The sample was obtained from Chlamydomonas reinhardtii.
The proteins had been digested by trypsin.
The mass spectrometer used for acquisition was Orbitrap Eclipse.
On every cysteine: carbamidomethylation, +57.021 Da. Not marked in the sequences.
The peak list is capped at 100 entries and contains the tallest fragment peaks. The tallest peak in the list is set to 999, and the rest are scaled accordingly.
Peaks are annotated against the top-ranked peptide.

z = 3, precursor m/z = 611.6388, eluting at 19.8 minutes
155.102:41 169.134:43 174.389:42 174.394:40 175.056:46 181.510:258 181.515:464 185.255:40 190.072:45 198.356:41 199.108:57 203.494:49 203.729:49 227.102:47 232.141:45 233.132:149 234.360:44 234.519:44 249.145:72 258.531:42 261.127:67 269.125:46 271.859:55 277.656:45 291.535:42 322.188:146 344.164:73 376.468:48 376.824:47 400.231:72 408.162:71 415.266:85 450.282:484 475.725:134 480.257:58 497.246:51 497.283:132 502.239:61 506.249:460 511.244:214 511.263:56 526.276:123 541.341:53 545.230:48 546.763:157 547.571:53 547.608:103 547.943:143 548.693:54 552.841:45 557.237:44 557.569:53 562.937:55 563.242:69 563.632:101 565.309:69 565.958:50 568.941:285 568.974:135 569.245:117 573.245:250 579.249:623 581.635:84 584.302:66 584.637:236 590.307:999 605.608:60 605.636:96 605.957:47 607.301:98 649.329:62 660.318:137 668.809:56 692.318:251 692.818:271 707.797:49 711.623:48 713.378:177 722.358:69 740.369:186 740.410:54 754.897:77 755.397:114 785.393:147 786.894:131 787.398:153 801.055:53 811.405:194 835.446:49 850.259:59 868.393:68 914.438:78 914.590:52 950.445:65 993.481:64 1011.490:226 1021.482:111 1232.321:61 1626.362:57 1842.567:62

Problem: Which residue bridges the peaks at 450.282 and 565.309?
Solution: Delta = 115.027; match: aspartate (D) (residue mass 115.027).

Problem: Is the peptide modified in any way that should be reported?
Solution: Yes. The peptide carries the following: oxidation on M1 and oxidation on M3.

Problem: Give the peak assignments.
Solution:
y3 +FRK	450.282
y4 +D	565.309
y6 +GY	785.393
y7 +E	914.438
y8 +P	1011.490
y8^2	506.249
y11^2 +GTK	649.329
y12^2 +K	713.378
y13^2 +M[+15.9949]	786.894
b2 +M[+15.9949]L	261.127
b3 +M[+15.9949]	408.162
b12^2	692.318
y8-H2O	993.481
y8-H2O^2	497.246
y13-CH4SO^2	754.897
b3-CH4SO	344.164
a2	233.132
prec-CH4SO^3	590.307
prec-H2O^3	605.636
internal KGTK	415.266
b12^2 M+1	692.818
y13-CH4SO^2 M+1	755.397
y13^2 M+1	787.398

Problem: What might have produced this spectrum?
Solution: M[+15.9949]LM[+15.9949]KGTKPEGYDFRK 0.99

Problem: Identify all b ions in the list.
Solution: b2, b3 and b12.

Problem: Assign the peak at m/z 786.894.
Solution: Identity of m/z 786.894: y13^2 - the last 13 residues (MKGTKPEGYDFRK), charge 2+.

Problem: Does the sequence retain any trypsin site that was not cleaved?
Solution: After K4 and R14; 2 in total.

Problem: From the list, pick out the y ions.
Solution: y3, y4, y6, y7, y8, y11, y12 and y13.